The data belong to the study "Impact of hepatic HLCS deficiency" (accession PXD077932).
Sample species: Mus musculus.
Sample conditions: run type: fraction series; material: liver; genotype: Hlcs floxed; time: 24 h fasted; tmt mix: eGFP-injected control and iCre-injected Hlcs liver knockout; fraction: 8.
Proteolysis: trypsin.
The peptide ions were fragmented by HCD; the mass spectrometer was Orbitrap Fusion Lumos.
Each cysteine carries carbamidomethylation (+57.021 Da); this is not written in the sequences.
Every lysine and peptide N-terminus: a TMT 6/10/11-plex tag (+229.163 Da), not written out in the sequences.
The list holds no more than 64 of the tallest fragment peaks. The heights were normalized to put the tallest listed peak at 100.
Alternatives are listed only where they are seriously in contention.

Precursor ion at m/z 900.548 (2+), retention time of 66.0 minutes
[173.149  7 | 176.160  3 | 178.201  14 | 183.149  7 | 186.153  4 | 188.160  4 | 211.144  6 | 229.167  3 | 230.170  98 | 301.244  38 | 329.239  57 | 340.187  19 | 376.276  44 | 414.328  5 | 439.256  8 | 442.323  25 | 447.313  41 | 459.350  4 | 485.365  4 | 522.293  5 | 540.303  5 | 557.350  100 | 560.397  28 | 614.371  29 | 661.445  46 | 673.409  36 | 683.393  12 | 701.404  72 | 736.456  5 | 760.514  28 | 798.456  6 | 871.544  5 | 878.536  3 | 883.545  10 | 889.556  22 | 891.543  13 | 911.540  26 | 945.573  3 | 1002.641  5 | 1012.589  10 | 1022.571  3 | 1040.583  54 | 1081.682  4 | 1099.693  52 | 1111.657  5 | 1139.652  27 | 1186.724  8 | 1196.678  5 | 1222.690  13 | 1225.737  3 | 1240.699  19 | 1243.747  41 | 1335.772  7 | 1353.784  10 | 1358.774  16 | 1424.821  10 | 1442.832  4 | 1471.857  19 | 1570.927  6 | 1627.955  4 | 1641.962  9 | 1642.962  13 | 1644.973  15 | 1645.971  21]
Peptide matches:
#1 VLDGSPIEVTLAK	0.99
Molecular formula: C76[13C]8H144N16[15N]2O24; Calculated monoisotopic mass: 1799.0810 Da; Cleavages seen: 12 of 12; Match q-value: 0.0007; Observed mass: 1799.081 Da; Order not fixed by the main ion series: none
Fragment ions: 376.276 is y1, 447.313 is y2, 560.397 is y3, 661.445 is y4, 760.514 is y5, 889.556 is y6, 1002.641 is y7, 1099.693 is y8, 1186.724 is y9, 1243.747 is y10, 1358.774 is y11, 1471.857 is y12, 329.239 is b1, 442.323 is b2, 557.350 is b3, 614.371 is b4, 701.404 is b5, 798.456 is b6, 911.540 is b7, 1040.583 is b8, 1139.652 is b9, 1240.699 is b10, 1353.784 is b11, 1424.821 is b12, 871.544 is y6-H2O, 1081.682 is y8-H2O, 1225.737 is y10-H2O, 683.393 is b5-H2O, 1022.571 is b8-H2O, 1222.690 is b10-H2O, 1335.772 is b11-H2O, 301.244 is a1, 414.328 is a2, 673.409 is a5, 883.545 is a7, 1012.589 is a8, 1111.657 is a9, 891.543 is precursor-H2O(2+), 183.149 is internal-PI-CO, 211.144 is internal-PI, 340.187 is internal-PIE, 439.256 is internal-PIEV, 540.303 is internal-PIEVT, 230.170 is intact tag